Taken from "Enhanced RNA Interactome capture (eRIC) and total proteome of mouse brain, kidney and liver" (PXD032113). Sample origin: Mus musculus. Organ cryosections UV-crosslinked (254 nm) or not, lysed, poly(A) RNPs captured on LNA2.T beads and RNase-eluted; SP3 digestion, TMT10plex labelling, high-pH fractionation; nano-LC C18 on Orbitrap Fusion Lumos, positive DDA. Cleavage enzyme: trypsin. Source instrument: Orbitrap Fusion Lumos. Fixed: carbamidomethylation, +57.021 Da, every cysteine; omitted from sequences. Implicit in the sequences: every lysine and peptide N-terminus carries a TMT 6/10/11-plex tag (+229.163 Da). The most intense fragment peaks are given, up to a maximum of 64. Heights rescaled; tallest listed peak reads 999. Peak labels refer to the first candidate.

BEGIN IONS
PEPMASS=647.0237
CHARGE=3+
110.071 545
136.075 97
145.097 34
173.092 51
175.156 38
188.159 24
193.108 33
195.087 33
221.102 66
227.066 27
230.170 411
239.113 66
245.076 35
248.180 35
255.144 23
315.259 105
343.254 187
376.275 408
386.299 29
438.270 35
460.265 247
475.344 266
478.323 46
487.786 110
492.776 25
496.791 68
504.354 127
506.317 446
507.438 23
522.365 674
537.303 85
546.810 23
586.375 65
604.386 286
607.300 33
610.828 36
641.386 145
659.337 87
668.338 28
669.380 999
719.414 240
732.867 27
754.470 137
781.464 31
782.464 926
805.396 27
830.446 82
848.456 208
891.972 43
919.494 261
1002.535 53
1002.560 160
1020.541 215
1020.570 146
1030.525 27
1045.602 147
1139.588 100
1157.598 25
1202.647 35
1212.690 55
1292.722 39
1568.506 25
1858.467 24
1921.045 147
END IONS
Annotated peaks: H immonium at 110.071; Y immonium at 136.075; TA-28 internal at 145.097; TA internal at 173.092; HT-18 internal at 221.102; ED-18 internal at 227.066; whole tag at 230.170; HT internal at 239.113; ED internal at 245.076; a1 at 315.259; b1 at 343.254; y1 at 376.275; b5(2+) at 460.265; y2 at 475.344; a2 at 478.323; b2 at 506.317; b7-18(2+) at 537.303; y3-18 at 586.375; y3 at 604.386; b8(2+) at 610.828; a3 at 641.386; b9-18(2+) at 659.337; b9(2+) at 668.338; b3 at 669.380; y4 at 719.414; b10(2+) at 732.867; a4 at 754.470; b4 at 782.464; y5-18 at 830.446; y5 at 848.456; y6 at 919.494; y7-18 at 1002.535; b6-18 at 1002.560; y7 at 1020.541; b6 at 1020.570; y8-18 at 1139.588; y8 at 1157.598; b8-18 at 1202.647
Best hit: IYYIHTAEDEVK
Posterior probability: 0.99
Modifications: only the fixed ones | Error: -0.6 ppm | Share of listed intensity explained: 80% | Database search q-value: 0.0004 | Observed mass: 1938.049 Da